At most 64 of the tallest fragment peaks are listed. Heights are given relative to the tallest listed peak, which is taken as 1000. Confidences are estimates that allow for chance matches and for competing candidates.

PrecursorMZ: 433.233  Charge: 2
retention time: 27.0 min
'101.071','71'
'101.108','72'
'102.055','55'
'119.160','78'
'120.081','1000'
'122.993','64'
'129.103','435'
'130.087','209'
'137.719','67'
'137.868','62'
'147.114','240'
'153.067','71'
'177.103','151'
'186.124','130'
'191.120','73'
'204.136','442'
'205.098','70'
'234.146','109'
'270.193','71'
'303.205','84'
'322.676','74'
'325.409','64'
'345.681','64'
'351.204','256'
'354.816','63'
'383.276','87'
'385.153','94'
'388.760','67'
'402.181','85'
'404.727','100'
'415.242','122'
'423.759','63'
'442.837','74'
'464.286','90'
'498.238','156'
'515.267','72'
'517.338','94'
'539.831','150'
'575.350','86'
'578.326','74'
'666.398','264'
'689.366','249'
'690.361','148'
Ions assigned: 147.11 y1, 204.14 y2, 351.20 y3, 464.29 y4, 578.33 y5, 404.73 y7^2+, 205.10 b2, 402.18 b4, 515.27 b5, 129.10 y1-18, 130.09 y1-17, 186.12 y2-18, 322.68 y6-17^2+, 385.15 b4-17, 498.24 b5-17, 177.10 a2, 101.11 Imm-K, 120.08 Imm-F
Shortlist:
- GFT[Dehydrated]NIFGK (90%)
Intensity explained: 61% | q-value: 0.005 | From protein: Large ribosomal subunit protein uL15 (rplO, A0A8S0X3J8) | Neutral mass: 864.451 Da | Stretches of unproven order: none

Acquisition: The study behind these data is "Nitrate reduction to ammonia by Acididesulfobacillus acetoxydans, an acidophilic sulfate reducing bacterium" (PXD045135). Sample from Acididesulfobacillus acetoxydans. Sample details: strain: DSM 29876; material: cells; medium: anoxic basal medium with glycerol and yeast extract; time: mid-exponential phase; treatment: nitrate as electron acceptor (20 mM nitrate). Enzyme used for proteolysis: trypsin. Spectra from Orbitrap Exploris 480, fragmentation method HCD.